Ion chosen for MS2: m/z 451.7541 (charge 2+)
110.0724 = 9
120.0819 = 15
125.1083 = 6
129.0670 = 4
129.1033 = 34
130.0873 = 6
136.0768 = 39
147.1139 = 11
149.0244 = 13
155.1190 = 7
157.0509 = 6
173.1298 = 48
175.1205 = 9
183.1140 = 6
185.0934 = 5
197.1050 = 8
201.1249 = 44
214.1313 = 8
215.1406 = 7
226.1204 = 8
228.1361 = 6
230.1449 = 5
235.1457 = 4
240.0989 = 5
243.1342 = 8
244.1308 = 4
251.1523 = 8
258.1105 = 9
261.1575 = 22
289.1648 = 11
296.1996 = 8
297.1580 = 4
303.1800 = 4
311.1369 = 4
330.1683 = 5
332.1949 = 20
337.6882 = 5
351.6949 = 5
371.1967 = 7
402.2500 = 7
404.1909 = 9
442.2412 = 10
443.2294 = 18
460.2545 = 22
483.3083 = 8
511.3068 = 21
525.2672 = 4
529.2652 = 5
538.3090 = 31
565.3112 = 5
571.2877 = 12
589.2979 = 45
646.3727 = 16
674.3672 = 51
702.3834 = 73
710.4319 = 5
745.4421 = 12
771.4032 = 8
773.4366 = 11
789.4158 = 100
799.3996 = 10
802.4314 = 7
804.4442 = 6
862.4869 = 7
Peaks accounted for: y1 at 147.1139; y2 at 261.1575; y3 at 332.1949; y4 at 460.2545; y5 at 589.2979; y6 at 702.3834; y6^2+ at 351.6949; y7 at 789.4158; b2 at 201.1249; y1-18 at 129.1033; y1-17 at 130.0873; y2-17 at 244.1308; y4-18 at 442.2412; y4-17 at 443.2294; y5-18 at 571.2877; y7-18 at 771.4032; b2-18 at 183.1140; b3-18 at 296.1996; a2 at 173.1298; internal LE-28 at 215.1406; internal EQ-18 at 240.0989; internal LE at 243.1342; internal EQ at 258.1105; internal SLE at 330.1683; internal LEQ at 371.1967
First choice: LSLEQANK - very high, 99%
Modified residues: none; Calculated mass: 901.4869 Da; Mass error: +7.5 ppm; Intensity explained: 57%; Bonds covered: 7 of 7; Source protein: Mitotic interactor and substrate of PLK1 (MISP, Q8IVT2); Location: 201-208; Species: Homo sapiens; Order not fixed by the main ion series: none

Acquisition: Sample origin: Homo sapiens. The peptide ions were fragmented by HCD.